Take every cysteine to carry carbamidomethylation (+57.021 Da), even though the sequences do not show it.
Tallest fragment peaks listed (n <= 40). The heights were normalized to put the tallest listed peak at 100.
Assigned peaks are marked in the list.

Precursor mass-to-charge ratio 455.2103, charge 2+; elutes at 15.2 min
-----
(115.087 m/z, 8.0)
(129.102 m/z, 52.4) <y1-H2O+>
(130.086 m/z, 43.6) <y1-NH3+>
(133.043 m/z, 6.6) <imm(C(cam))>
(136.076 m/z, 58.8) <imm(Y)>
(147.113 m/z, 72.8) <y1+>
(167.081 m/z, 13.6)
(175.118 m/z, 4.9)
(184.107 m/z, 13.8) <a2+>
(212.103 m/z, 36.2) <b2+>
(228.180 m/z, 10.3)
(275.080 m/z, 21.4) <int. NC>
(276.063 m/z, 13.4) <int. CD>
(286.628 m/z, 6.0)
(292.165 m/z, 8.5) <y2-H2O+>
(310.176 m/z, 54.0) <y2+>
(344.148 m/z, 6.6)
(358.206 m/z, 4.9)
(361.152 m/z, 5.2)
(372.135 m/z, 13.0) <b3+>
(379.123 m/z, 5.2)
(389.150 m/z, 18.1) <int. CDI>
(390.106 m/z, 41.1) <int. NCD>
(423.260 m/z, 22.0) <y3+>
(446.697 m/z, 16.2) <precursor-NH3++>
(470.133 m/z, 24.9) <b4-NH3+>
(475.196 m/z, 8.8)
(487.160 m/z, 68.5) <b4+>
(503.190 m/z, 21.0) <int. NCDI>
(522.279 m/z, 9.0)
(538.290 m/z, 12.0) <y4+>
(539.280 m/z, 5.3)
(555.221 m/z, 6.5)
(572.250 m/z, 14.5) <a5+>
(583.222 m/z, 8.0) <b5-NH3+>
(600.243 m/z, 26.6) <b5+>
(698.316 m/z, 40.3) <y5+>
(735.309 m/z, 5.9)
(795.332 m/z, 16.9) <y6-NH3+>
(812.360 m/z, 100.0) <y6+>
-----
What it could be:
#1 PNCDIYK, almost certain, 99%
Molecular formula: C39H60N10O13S | Precursor mass error: -0.2 ppm | Intensity explained: 89% | Protein: Kazal-like domain-containing protein (LOC106781590, A0A3Q2I1A3) | Specificity: one end was not made by the enzyme | Order not shown by the fragments: none

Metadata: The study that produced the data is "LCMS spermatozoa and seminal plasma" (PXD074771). Sample from Equus caballus. Ejaculates separated into seminal plasma and sperm pellet; proteins digested and analysed by Vanquish nanoLC with Orbitrap Exploris 240 in DDA mode; Sequest HT search against horse UniProt proteome, 1% FDR. Conditions of this sample: material: seminal plasma. Proteolysis: trypsin. Fragmentation was done with HCD.